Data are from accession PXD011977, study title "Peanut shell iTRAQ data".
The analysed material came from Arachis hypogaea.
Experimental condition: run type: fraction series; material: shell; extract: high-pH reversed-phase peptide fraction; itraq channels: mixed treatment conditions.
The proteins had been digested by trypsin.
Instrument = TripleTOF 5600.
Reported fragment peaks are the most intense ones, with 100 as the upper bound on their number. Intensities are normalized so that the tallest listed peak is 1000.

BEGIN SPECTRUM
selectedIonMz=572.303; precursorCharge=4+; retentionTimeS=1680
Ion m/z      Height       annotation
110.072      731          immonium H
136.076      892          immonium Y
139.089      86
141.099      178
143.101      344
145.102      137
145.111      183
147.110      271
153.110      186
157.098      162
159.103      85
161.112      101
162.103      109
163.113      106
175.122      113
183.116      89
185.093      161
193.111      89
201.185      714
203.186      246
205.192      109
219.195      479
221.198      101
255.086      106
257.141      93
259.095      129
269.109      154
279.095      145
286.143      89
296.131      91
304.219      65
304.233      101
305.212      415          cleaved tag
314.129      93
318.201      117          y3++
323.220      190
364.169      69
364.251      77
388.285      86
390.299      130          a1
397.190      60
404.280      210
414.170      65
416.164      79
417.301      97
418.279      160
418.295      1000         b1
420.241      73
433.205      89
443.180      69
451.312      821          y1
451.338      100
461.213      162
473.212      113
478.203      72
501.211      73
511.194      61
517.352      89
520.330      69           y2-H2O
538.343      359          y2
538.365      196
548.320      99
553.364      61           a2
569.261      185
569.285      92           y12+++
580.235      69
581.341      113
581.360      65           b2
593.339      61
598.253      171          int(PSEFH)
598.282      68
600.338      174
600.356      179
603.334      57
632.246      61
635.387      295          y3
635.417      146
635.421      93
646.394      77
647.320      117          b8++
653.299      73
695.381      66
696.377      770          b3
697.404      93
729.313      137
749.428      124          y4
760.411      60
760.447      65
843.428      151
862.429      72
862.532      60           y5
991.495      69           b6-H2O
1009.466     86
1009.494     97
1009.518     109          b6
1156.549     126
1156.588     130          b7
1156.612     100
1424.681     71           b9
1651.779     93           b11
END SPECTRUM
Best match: [iTRAQ8plex]-LYDPSEFHMINPSK[iTRAQ8plex] [0.99]
Mods: an iTRAQ 8-plex tag on the N-terminus and an iTRAQ 8-plex tag on K14 | Calculated mass: 2285.1976 Da | Matched intensity: 41% | Neutral mass: 2285.183 Da | Order not shown by the fragments: P4-E6